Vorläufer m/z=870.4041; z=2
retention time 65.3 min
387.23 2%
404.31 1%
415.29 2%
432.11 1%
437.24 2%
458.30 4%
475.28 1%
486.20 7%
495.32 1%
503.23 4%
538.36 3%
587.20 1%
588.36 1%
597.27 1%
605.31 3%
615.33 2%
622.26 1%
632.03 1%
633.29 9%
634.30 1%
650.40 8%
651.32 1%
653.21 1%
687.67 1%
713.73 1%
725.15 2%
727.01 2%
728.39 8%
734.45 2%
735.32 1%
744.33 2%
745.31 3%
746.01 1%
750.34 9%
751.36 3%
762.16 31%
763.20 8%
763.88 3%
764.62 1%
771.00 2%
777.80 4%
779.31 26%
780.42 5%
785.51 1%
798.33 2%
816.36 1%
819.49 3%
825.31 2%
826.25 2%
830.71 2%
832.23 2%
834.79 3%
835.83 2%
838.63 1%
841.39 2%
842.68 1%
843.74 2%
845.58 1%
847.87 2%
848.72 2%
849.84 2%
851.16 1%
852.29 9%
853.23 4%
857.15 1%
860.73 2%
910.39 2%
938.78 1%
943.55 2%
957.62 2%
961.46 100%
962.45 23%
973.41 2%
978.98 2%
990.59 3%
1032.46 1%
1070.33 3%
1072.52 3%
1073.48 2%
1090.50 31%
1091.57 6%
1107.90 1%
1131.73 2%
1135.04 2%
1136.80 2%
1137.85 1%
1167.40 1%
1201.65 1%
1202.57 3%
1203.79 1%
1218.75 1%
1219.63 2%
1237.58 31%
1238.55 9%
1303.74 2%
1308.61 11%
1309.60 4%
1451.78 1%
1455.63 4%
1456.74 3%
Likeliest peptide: ANVFAFEPNPDTFDR (confidence 0.99)
Modifications: none
Formula: C79H110N20O25
Mass error: -0.8 ppm
Intensity explained: 64%
Bonds covered: 8 of 14
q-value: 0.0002
Labelled peaks: [(961.46, "y8"), (1237.58, "y10"), (1090.50, "y9"), (779.31, "b7"), (962.45, "y8 iso1"), (1308.61, "y11"), (750.34, "y6"), (633.29, "b6-NH3"), (1238.55, "y10 iso1"), (728.39, "y12++"), (650.40, "b6"), (486.20, "b5-NH3"), (1091.57, "y9 iso1"), (780.42, "b7 iso1"), (503.23, "b5"), (1309.60, "y11 iso1"), (1455.63, "y12"), (777.80, "y13++"), (1456.74, "y12 iso1"), (990.59, "b9"), (538.36, "y4"), (1202.57, "b11"), (1072.52, "y9-H2O"), (634.30, "b6-NH3 iso1"), (651.32, "b6 iso1")]

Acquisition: The sample was taken from Haloferax volcanii. Conditions of this sample: strain: H66; genotype: wild type; material: cells; extract: cytosolic fraction; medium: Hv-Ca medium with uracil; time: exponential phase (OD650 0.6-0.74). The peptides come from proteins digested with trypsin. Precursors were fragmented using CID; instrument: LTQ Orbitrap Velos. Fragment masses are of low resolution, good to about 0.5 m/z.